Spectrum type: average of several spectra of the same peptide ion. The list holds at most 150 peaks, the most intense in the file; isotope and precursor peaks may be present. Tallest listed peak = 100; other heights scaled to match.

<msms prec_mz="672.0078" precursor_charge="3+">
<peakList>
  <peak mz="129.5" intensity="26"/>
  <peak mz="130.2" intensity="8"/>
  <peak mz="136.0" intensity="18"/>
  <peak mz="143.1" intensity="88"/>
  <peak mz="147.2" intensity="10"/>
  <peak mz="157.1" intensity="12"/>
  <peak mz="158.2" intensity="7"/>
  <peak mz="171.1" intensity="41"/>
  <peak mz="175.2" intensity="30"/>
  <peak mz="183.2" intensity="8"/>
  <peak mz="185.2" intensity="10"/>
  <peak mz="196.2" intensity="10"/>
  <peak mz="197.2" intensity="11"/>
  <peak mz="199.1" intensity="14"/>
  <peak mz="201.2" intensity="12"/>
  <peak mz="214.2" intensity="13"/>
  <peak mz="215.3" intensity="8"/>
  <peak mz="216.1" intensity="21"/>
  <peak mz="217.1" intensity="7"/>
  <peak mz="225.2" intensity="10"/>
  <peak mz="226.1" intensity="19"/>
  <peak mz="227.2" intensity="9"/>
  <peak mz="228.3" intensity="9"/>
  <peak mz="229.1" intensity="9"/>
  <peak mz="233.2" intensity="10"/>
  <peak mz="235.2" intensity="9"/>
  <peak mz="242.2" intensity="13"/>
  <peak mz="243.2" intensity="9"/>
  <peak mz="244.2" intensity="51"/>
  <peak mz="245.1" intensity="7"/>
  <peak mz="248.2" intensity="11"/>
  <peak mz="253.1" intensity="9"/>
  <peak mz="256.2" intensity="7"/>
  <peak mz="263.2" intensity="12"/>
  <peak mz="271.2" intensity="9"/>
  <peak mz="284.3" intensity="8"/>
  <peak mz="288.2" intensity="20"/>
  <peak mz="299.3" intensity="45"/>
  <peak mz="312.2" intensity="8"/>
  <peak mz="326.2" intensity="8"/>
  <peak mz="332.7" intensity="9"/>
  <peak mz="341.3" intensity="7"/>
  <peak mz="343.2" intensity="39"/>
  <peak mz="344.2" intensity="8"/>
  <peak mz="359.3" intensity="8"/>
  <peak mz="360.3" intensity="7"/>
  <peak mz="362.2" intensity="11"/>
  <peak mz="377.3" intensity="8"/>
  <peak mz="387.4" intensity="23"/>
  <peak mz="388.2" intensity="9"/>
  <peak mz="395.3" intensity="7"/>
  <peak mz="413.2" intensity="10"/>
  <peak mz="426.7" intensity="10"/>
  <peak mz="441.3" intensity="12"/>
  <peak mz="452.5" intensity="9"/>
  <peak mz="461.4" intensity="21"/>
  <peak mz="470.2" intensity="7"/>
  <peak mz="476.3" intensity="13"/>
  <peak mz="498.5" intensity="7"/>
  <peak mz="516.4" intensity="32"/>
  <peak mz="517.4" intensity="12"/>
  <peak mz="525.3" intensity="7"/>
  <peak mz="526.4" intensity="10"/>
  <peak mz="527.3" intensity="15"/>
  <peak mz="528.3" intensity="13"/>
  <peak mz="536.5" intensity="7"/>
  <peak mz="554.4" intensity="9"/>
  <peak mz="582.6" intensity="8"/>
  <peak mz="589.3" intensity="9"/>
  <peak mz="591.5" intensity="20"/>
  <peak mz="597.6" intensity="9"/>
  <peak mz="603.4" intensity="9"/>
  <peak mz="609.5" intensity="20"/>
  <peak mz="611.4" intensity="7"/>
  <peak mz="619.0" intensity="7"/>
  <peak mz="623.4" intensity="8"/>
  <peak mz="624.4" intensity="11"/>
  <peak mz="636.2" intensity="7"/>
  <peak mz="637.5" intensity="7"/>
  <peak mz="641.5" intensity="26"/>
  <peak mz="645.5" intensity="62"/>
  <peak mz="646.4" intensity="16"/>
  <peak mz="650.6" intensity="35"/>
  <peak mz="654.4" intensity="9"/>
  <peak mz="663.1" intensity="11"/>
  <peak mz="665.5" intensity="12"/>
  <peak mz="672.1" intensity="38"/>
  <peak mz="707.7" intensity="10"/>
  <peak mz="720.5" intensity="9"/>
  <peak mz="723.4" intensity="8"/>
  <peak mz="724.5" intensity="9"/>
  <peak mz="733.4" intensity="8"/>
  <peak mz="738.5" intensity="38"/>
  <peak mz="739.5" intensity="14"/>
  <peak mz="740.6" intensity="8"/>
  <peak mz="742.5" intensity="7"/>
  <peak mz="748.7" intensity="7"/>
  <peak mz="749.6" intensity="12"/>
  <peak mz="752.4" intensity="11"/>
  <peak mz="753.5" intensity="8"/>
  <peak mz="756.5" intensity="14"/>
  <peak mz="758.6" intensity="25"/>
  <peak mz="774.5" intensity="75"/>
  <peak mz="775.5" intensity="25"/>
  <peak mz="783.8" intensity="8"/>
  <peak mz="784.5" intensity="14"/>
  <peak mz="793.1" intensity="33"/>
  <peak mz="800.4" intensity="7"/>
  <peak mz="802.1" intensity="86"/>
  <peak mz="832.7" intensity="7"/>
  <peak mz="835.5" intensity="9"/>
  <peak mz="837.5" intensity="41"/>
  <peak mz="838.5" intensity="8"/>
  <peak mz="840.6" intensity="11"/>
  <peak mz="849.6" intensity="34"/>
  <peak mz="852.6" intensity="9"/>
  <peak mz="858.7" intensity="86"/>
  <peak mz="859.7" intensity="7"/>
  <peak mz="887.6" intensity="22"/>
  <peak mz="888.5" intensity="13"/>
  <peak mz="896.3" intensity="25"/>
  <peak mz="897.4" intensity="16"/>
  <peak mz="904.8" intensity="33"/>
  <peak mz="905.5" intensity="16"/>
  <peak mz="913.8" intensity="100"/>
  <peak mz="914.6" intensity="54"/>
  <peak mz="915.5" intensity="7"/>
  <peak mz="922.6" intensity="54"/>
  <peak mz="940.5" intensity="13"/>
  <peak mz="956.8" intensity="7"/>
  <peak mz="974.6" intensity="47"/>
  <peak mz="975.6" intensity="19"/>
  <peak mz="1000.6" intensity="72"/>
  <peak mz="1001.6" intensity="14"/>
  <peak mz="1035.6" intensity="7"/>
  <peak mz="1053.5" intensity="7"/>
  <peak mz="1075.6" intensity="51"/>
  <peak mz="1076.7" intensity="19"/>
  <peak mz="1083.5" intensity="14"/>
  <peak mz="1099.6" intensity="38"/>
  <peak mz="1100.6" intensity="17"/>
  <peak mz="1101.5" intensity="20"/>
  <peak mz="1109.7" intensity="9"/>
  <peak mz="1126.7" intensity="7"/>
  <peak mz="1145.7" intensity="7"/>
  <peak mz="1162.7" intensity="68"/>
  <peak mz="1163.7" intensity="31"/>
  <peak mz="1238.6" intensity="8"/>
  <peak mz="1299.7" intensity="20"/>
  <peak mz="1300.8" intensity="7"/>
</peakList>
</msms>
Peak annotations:
143.1  a2
171.1  b2
175.2  y1
271.2  a3 or y2-NH3
288.2  y2
299.3  b3
387.4  y3
395.3  b4-NH3
470.2  b9^2
498.5  y4-H2O
516.4  y4
517.4  y4+i
645.5  y5
646.4  y5+i
650.6  y11^2
758.6  y13^2
774.5  y6
775.5  y6+i
802.1  y14^2
835.5  b8-NH3
852.6  b8
858.7  y15^2
887.6  y7
888.5  y7+i
922.6  y16^2
974.6  y8
975.6  y8+i
1075.6  y9
1076.7  y9+i
1162.7  y10
1163.7  y10+i
1299.7  y11
1300.8  y11+i
Peptide: AVQLSTDHSTSIEEEVLR (prob. 99%)
Modifications: none | Theoretical neutral mass: 2013.0015 Da

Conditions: Organism(s): Zea mays. The experiment used HCD for fragmentation. Fragments were measured at unit resolution, so match them within 0.5 m/z.